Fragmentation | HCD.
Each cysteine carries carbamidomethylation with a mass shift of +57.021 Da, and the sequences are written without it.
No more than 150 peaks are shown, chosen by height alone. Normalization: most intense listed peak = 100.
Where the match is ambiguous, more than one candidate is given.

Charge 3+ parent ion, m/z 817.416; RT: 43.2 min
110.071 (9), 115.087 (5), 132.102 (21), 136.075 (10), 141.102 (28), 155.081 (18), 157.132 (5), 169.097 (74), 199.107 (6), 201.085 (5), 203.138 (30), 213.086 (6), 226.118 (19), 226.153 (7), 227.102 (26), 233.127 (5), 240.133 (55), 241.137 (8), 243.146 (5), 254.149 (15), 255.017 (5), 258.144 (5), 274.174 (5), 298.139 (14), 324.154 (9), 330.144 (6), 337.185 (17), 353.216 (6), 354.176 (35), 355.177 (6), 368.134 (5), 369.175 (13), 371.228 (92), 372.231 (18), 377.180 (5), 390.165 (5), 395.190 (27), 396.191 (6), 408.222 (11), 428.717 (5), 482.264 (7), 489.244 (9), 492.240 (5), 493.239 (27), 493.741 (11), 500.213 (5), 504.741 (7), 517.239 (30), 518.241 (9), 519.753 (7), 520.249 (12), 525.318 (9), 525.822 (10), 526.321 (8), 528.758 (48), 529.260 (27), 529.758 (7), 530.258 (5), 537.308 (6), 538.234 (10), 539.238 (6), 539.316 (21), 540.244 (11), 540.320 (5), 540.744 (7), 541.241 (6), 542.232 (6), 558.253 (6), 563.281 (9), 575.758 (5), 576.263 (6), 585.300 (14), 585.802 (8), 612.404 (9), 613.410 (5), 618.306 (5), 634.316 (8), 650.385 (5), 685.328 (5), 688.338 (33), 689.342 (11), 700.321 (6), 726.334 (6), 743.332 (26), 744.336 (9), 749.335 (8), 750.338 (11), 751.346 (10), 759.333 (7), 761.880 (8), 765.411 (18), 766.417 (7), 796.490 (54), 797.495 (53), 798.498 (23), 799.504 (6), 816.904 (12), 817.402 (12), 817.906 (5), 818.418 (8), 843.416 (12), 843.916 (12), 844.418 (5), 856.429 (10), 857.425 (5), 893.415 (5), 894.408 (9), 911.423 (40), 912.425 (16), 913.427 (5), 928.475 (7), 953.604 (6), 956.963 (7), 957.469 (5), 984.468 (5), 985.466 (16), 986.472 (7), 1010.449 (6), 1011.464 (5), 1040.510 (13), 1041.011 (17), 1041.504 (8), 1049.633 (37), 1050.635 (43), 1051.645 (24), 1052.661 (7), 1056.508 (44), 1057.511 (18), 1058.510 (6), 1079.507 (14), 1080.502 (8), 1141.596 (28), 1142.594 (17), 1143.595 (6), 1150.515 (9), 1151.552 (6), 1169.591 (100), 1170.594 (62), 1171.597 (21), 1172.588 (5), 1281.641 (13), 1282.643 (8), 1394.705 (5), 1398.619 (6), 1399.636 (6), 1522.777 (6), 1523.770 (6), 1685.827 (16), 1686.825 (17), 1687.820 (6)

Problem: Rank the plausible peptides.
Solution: SFREPAPAEALPQQYPEPAPAAL, near certain, 99%

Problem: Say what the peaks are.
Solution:
ion	m/z
y1+	132.102
immonium Y	136.075
y2+	203.138
int APA	240.133
int APA isotope	241.137
y3+	274.174
int EPA	298.139
int PEP	324.154
int PAPA	337.185
y4-H2O+	353.216
int PQQ	354.176
int PQQ isotope	355.177
int APAE	369.175
y4+	371.228
y4+ isotope	372.231
int YPE	390.165
int EPAP	395.190
int EPAP isotope	396.191
int PAPAA	408.222
b8++	428.717
int PEPAP	492.240
b9++	493.239
b9++ isotope	493.741
int PQQY	517.239
int PQQY isotope	518.241
b10-H2O++	519.753
b4+	520.249
b10++	528.758
b10++ isotope	529.260
b10++ 2nd isotope	529.758
b10++ 3rd isotope	530.258
y6+	539.316
y6+ isotope	540.320
int PEPAPA	563.281
b11++	585.300
b11++ isotope	585.802
b6+	688.338
b6+ isotope	689.342
int PQQYPE	743.332
int PQQYPE isotope	744.336
b14++	761.880
y8+	765.411
y8+ isotope	766.417
b15++	843.416
b15++ isotope	843.916
b15++ 2nd isotope	844.418
b8+	856.429
b8+ isotope	857.425
y9+	928.475
b9+	985.466
b9+ isotope	986.472
b19++	1040.510
b19++ isotope	1041.011
b19++ 2nd isotope	1041.504
b10+	1056.508
b10+ isotope	1057.511
b10+ 2nd isotope	1058.510
a11+	1141.596
a11+ isotope	1142.594
a11+ 2nd isotope	1143.595
b22-NH3++	1151.552
b11+	1169.591
b11+ isotope	1170.594
b11+ 2nd isotope	1171.597
y12+	1281.641
y12+ isotope	1282.643
b13+	1394.705
b15+	1685.827
b15+ isotope	1686.825
b15+ 2nd isotope	1687.820

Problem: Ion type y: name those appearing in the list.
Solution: y1, y2, y3, y4, y6, y8, y9 and y12.

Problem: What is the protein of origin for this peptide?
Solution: Interferon regulatory factor 2-binding protein 1 (IRF2BP1, Q8IU81), residues 340 to 362.